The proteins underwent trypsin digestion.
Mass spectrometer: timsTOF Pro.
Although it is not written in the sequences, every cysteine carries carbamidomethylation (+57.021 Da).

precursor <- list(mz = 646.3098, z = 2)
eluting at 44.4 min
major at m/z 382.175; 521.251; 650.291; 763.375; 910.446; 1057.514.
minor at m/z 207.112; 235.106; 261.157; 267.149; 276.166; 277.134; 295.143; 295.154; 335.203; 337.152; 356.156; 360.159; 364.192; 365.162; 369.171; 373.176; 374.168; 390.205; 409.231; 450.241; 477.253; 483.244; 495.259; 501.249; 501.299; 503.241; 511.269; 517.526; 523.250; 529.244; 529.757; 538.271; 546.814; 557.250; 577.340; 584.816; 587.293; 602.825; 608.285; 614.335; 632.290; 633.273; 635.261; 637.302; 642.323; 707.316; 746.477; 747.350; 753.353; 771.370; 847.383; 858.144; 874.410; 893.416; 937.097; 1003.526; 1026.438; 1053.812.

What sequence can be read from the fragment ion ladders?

Precursor m/z 646.3098 at 2+ works out to 1290.605 Da neutral mass.

The y ladder begins at 19.018 (water plus a proton) and is read from the C-terminus:
y2 276.166: +257.148 = a gap that fits E + K, or R + T (order open)
y3 390.205: +114.039 = N
y4 521.251: +131.046 = M
y5 650.291: +129.040 = E
y6 763.375: +113.084 = L/I
y7 910.446: +147.071 = F
y8 1057.514: +147.068 = F
What is left from the last y ion to MH+: 234.10 = a gap that fits A + Y, or F + S, or H + P (order open)

b series | from N-terminus | start H+ (1.007):
b2 235.106: +234.099 = a gap that fits A + Y, or F + S, or H + P (order open)
b3 382.175: +147.069 = F
b4 529.244: +147.069 = F
b5 642.323: +113.079 = L/I
b6 771.370: +129.047 = E

These steps get as far as [234.099 Da]FFLEMN[257.148 Da], leaving the gaps open. L = Leu or Ile.

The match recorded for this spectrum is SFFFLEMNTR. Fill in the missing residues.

SF weighs 234.100, for the gap of 234.099.
TR weighs 257.149, for the gap of 257.148.
Whole peptide: calculated 1290.607 Da, measured 1290.605.

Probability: 99%
Fragment matches: 276.17 = y(2) +TR, 390.21 = y(3) +N, 521.25 = y(4) +M, 650.29 = y(5) +E, 763.38 = y(6) +L, 910.45 = y(7) +F, 1057.51 = y(8) +F, 235.11 = b(2) +SF, 382.18 = b(3) +F, 529.24 = b(4) +F, 642.32 = b(5) +L, 771.37 = b(6) +E, 373.18 = y(3)-NH3, 503.24 = y(4)-H2O, 632.29 = y(5)-H2O, 633.27 = y(5)-NH3, 893.42 = y(7)-NH3, 753.35 = b(6)-H2O, 207.11 = a(2), 501.25 = a(4), 614.34 = a(5), 637.30 = prec-H2O++, 261.16 = internal-FL, 267.15 = internal-FF-CO, 295.14 = internal-FF